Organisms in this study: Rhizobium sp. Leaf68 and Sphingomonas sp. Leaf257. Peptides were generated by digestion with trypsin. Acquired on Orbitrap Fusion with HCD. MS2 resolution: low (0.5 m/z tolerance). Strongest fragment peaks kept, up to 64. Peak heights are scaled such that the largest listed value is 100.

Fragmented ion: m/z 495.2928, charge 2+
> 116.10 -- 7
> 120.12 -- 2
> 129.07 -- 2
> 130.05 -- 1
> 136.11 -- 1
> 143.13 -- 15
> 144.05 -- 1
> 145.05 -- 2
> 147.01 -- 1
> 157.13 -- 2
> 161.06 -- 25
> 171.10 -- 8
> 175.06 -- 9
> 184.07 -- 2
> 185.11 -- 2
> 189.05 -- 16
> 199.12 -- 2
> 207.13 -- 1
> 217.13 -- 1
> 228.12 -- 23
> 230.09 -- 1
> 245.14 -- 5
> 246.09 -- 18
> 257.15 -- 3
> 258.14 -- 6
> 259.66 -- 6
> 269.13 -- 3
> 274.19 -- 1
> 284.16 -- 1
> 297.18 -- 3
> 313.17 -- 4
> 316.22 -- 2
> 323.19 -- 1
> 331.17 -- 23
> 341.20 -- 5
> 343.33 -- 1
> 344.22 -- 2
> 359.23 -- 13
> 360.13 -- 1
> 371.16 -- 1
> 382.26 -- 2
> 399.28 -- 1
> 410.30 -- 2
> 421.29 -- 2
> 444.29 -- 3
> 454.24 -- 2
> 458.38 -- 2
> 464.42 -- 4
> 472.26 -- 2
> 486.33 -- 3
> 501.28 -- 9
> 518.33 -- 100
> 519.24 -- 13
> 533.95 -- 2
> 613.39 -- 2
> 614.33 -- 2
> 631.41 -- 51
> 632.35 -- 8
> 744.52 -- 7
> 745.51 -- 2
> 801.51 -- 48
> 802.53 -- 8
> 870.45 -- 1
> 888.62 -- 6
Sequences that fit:
#1 TSGIIPFVR (confidence 0.99)
Elemental formula: C46H76N12O12; Monoisotopic mass: 988.5706 Da; Cleavages seen: 6 of 8; Observed mass: 988.571 Da; Residues the ladder does not order: P6-V8
Assigned peaks:
y(4)	518.33
y(5)	631.41
y(7)	801.51
a(2)	161.06
a(4)	331.17
b(3)-H2O	228.12
b(3)	246.09
b(2)	189.05
b(4)	359.23
y(4)+i	519.24
y(1)	175.06
y(4)-NH3	501.28
y(7)+i	802.53
y(5)+i	632.35
b(2)-H2O	171.10
y(6)	744.52
y(8)	888.62
y(4)^2	259.66
b(4)-H2O	341.20
y(2)-NH3	257.15
a(5)	444.29
parent-H2O^2	486.33
y(1)-H2O	157.13
y(5)^2	316.22
y(5)-NH3	614.33
b(5)-H2O	454.24
y(5)-H2O	613.39
imm F	120.12
y(6)+i	745.51
b(4)+i	360.13